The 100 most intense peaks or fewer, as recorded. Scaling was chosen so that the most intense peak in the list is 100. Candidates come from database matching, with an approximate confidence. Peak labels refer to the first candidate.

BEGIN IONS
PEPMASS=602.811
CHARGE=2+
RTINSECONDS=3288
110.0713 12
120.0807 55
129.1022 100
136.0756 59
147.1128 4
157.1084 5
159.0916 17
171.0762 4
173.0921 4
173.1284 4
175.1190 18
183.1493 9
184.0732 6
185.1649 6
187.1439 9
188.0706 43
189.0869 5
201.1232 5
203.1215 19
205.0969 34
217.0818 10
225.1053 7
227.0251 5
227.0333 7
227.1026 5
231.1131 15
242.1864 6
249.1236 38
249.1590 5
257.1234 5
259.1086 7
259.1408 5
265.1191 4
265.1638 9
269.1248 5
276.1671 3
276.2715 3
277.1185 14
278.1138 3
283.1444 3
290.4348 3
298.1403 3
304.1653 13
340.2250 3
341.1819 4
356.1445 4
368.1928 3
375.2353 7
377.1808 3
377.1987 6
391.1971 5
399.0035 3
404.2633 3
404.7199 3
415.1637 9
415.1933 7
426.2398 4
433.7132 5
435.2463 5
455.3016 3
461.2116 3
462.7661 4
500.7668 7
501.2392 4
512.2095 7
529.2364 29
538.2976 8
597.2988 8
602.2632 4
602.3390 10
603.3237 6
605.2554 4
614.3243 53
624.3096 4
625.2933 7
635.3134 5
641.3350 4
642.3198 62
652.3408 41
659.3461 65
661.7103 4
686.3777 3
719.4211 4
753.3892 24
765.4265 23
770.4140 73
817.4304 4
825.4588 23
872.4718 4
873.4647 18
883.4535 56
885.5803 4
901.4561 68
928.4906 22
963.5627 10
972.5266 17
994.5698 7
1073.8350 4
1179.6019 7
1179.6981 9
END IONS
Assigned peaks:
| m/z | ion |
|---|---|
| 770.4140 | b6 |
| 901.4561 | b7 |
| 642.3198 | b5 |
| 614.3243 | a5 |
| 205.0969 | y1 |
| 529.2364 | b4 |
| 753.3892 | b6-NH3 |
| 873.4647 | a7 |
| 159.0916 | imm(W) |
| 304.1653 | y2 |
| 500.7668 | b8++ |
| 415.1933 | b3 |
| 625.2933 | b5-NH3 |
| 512.2095 | b4-NH3 |
| 377.1987 | b6-NH3++ |
| 269.1248 | b2-NH3 |
| 624.3096 | b5-H2O |
| 501.2392 | a4 |
| 265.1191 | b4++ |
Proposed peptide: REENLKMVW
Confidence in the match: 99%
Modifications: none; Molecular formula: C53H85N15O15S; Matched intensity: 32%; Cleavages seen: 6 of 8; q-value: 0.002; From protein: Cytoplasmic dynein 1 heavy chain 1 (DYNC1H1, Q14204); Position in protein: 442-450; Organism: Homo sapiens; Order taken from the database: R1-E3

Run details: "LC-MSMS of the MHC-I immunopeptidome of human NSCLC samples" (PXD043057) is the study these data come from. Taxon: Homo sapiens. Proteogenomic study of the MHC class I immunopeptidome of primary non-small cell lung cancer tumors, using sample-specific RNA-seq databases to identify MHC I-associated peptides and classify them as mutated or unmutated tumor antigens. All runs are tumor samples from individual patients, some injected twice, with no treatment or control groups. The sample: material: lung tumor tissue; clinical group: non-small cell lung carcinoma; extract: MHC class I immunoprecipitation (W6/32), eluted peptides. Measurement was carried out with no protease digestion. Run on orbitrap.